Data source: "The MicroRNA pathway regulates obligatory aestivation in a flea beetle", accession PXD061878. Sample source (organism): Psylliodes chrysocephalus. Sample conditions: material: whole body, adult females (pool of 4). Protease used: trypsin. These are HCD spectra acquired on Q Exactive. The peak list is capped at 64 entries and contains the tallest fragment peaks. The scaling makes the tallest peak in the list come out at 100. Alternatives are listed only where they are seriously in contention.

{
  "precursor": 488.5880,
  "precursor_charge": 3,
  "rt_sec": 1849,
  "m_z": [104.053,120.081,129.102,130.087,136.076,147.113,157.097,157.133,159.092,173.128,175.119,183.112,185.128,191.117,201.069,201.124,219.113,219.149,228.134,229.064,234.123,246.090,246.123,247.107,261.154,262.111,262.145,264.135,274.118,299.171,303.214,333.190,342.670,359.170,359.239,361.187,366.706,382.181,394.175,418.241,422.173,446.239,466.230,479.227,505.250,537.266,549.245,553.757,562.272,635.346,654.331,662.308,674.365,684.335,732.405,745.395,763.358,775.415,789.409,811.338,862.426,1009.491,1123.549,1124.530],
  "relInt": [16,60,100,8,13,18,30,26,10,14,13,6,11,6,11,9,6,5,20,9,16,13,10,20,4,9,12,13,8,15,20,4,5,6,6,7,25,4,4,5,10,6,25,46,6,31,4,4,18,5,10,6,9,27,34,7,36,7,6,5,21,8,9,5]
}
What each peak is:
175.119,y1 +R
303.214,y2 +K
418.241,y3 +D
662.308,y5 +ED
763.358,y6 +T
382.181,y6(2+)
862.426,y7 +V
1009.491,y8 +F
505.250,y8(2+)
562.272,y9(2+) +N
654.331,y11(2+) +AI
157.097,b2 +GV
228.134,b3 +A
553.757,y9-NH3(2+)
129.102,a2
299.171,internal-AIN
361.187,internal-NFV
446.239,internal-AINF
120.081,immonium F
Best hit: GVAINFVTEDDKR (confidence 0.99)
Mods: none | Chemical formula: C63H102N18O22 | Calculated mass: 1462.7416 Da | Precursor mass error: +0.4 ppm | Intensity explained: 41% | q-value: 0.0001 | Organism: Psylliodes chrysocephalus | Residues the ladder does not order: G1-V2, E9-D10